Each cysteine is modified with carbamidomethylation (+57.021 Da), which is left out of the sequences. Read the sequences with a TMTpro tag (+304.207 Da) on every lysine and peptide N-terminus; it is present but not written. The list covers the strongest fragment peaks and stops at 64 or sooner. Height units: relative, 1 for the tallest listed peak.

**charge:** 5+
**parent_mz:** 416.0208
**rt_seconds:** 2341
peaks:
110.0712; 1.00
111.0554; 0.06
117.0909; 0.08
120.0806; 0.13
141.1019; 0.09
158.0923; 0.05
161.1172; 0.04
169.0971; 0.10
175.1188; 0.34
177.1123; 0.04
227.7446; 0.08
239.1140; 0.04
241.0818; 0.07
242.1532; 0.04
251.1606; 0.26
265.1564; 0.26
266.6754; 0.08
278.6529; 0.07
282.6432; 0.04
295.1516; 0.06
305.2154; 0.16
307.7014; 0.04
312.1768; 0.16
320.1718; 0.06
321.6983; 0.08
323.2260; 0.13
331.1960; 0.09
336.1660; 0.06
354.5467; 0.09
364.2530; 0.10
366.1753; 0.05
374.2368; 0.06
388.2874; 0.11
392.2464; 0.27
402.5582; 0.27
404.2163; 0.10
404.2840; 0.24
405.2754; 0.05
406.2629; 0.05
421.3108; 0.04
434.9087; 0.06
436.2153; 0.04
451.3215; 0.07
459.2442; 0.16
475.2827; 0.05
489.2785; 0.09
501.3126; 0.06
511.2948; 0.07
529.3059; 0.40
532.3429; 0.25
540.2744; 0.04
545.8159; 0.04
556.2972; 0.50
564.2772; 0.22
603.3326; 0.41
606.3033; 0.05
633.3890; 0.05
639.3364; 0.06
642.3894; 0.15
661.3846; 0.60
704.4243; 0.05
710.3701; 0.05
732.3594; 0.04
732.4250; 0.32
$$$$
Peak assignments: y(1) at 175.12, y(2) at 312.18, y(3) at 459.24, y(4) at 556.30, y(4)²⁺ at 278.65, y(7)²⁺ at 436.22, b(1) at 392.25, b(2) at 529.31, b(2)²⁺ at 265.16, b(3) at 642.39, b(3)²⁺ at 321.70, b(6)²⁺ at 489.28, b(7)²⁺ at 545.82, b(8)²⁺ at 603.33, b(8)³⁺ at 402.56, b(9)³⁺ at 434.91, y(1)-NH3 at 158.09, y(2)-NH3 at 295.15, y(5)-CH4SO at 639.34, y(6)-CH4SO at 710.37, y(7)-CH4SO²⁺ at 404.22, b(2)-H2O at 511.29, a(1) at 364.25, a(2) at 501.31, int. PA-CO at 141.10, int. PA at 169.10, int. TH at 239.11, int. PTH at 336.17, int. HLD at 366.18, int. PTHLD at 564.28, imm. H at 110.07, imm. F at 120.08, tag ion at 305.22
Top hit: SHLPTHLDPAM[Oxidation]PFHR - 0.99
PTMs: oxidation on M11
Chemical formula: C87[13C]7H143N25[15N]2O24S
Explained intensity: 63%
Bonds covered: 11 of 14
Protein match: Nuclear receptor corepressor 1 (NCOR1, O75376)
Protein positions: 1562-1576
Precursor neutral mass: 2075.068 Da
Residues the ladder does not order: P4-H6, A10-M11

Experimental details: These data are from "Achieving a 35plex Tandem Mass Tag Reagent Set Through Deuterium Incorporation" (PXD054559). Organism: Homo sapiens. Sample conditions: material: cells. Protease: trypsin. The fragments were produced by HCD.